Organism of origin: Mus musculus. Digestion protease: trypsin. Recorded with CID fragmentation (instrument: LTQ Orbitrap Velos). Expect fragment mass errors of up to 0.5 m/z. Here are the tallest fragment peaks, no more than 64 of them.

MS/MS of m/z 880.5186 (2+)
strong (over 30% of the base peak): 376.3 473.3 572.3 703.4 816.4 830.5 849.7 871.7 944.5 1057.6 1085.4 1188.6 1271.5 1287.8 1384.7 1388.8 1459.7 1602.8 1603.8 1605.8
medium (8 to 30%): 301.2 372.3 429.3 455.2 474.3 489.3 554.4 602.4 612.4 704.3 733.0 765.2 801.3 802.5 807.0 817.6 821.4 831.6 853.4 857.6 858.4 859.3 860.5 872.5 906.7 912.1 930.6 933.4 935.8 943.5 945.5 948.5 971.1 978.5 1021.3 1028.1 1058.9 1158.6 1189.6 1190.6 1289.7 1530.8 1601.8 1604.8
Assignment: (tmt)-AATVMINC(nem)LLK(tmt) [0.99]
Error: +4.8 ppm | Matched intensity: 59% | Bond coverage: 10 of 10 | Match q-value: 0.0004 | Protein: Maestro heat-like repeat-containing protein family member 1 (Mroh1, E0CZ22) | Residues: 1071-1081 | Organism: Mus musculus
Assignments: b1+ = 301.2, b2+ = 372.3, y1+ = 376.3, b3-H2O+ = 455.2, b3+ = 473.3, b3+ iso1 = 474.3, y2+ = 489.3, b4-H2O+ = 554.4, b4+ = 572.3, y3+ = 602.4, b5+ = 703.4, b5+ iso1 = 704.3, b6+ = 816.4, b6+ iso1 = 817.6, y4+ = 830.5, prec-H2O++ = 871.7, b7+ = 930.6, y5+ = 944.5, y5+ iso1 = 945.5, y6+ = 1057.6, b8+ = 1158.6, y7+ = 1188.6, y7+ iso1 = 1189.6, y8+ = 1287.8, b10+ = 1384.7, y9+ = 1388.8, y10+ = 1459.7